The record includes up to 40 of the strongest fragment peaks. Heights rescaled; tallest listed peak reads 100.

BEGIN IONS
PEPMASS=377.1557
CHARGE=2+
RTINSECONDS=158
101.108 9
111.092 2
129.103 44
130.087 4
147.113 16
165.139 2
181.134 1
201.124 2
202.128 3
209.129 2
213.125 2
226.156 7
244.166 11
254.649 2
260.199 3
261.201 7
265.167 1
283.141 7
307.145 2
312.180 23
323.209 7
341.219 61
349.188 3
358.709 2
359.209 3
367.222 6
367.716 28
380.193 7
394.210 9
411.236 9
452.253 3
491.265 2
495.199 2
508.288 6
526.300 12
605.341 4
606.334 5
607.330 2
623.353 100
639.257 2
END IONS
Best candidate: NGSGMC(cam)K
Probability: 70%
Close rivals: other (30%)
Measured neutral mass: 752.297 Da
Peak identities:
ion	m/z
imm(K)	101.108
y1-H2O	129.103
y1-NH3	130.087
y1	147.113
y2	307.145
y4	495.199
y6	639.257

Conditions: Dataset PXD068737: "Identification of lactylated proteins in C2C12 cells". The sample comes from Mus musculus. The sample: strain: C2C12; material: cells; treatment: lactate; dose: 50 mM; extract: anti-lactyl-lysine immunoprecipitation. The protease here was trypsin. Spectra from Orbitrap Exploris 480, fragmentation method HCD.